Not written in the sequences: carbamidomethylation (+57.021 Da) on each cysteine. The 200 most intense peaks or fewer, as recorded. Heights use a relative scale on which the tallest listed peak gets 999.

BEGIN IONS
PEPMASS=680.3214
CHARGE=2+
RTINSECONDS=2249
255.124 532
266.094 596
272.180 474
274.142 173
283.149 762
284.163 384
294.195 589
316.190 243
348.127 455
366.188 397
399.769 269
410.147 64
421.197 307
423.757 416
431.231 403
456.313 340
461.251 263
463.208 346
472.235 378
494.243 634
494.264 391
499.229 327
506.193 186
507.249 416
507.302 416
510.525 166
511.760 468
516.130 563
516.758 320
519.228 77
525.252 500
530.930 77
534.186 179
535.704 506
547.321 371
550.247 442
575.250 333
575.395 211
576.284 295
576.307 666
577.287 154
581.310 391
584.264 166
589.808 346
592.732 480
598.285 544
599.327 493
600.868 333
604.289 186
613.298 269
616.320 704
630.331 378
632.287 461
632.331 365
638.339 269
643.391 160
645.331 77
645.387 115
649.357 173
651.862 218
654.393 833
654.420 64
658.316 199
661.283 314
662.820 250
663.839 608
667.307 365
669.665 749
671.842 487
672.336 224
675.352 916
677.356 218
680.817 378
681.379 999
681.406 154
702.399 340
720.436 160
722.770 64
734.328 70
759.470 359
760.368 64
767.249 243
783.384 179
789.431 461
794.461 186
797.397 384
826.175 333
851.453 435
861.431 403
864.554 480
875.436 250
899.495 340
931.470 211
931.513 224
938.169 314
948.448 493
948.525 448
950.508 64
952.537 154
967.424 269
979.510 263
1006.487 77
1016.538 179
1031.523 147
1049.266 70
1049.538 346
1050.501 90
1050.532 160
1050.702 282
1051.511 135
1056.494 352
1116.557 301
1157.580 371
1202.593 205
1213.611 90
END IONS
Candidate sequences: {"FYTSWVDTANR": 0.90}
Formula: C62H86N16O19
Theoretical neutral mass: 1358.6255 Da
Mass error: +2.0 ppm
Bonds covered: 6 of 10
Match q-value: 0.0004
Order not shown by the fragments: F1-Y2, T8-R11
Fragment ions:
461.251  y4
576.284  y5
675.352  y6
861.431  y7
948.448  y8
525.252  y9^2
499.229  b4
658.316  y6-NH3
1031.523  y9-H2O
598.285  y10-NH3^2
667.307  b5-H2O
283.149  a2
577.287  y5 isotope

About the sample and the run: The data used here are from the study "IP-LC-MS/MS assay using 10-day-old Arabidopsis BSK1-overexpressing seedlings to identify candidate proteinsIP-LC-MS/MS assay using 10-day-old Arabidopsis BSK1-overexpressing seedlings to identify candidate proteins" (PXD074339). The material is from Arabidopsis thaliana. The sample: material: seedlings; time: 10 days; extract: anti-GFP immunoprecipitation. Digestion: trypsin. Acquisition: CID on timsTOF Pro.